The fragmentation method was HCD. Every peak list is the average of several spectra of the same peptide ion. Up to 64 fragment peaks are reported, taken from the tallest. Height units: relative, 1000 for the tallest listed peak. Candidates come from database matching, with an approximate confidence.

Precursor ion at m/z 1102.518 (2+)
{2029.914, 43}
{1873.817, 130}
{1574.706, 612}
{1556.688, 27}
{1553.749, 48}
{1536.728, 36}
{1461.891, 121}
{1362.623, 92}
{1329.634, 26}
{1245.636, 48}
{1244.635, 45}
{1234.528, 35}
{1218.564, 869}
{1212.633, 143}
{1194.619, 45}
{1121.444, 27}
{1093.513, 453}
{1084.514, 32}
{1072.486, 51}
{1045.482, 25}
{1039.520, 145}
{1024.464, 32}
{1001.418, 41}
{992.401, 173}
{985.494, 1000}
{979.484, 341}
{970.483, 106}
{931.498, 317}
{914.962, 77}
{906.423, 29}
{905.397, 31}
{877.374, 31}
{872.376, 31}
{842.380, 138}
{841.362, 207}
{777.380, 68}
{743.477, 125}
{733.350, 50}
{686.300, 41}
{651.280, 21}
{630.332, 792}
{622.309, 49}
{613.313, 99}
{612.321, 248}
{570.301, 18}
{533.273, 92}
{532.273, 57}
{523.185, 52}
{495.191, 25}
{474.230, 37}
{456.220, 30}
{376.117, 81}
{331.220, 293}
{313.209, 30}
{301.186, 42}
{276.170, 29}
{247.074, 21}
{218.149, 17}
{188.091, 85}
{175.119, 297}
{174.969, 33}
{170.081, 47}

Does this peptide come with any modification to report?
No modification to report.

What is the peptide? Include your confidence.
MDEFKPEDELKPDPSDRR - near certain, 99%

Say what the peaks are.
m/z 630.332: y5
m/z 1574.706: b13
m/z 1093.513: precursor-18(2+)
m/z 979.484: y16(2+)
m/z 175.119: y1
m/z 331.220: y2
m/z 612.321: y5-18
m/z 992.401: b8
m/z 1212.633: y10
m/z 1873.817: b16
m/z 1362.623: b11
m/z 376.117: b3
m/z 914.962: y15(2+)
m/z 777.380: y13(2+)
m/z 523.185: b4
m/z 1553.749: y13
m/z 1194.619: y10-18
m/z 2029.914: b17
m/z 1536.728: y13-17
m/z 1234.528: b10
m/z 877.374: b7
m/z 456.220: int(PSDR)
m/z 313.209: y2-18
m/z 276.170: int(FK)
m/z 1556.688: b13-18
m/z 1121.444: b9
m/z 495.191: a4
m/z 651.280: b5
m/z 247.074: b2

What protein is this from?
Cell division protein DamX (damX, P11557), residues 1 to 18.

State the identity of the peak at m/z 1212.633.
The annotation at m/z 1212.633 is y10, which stands for the last 10 residues (ELKPDPSDRR), charge 1+.

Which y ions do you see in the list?
y1, y2, y5, y10, y13, y15 and y16.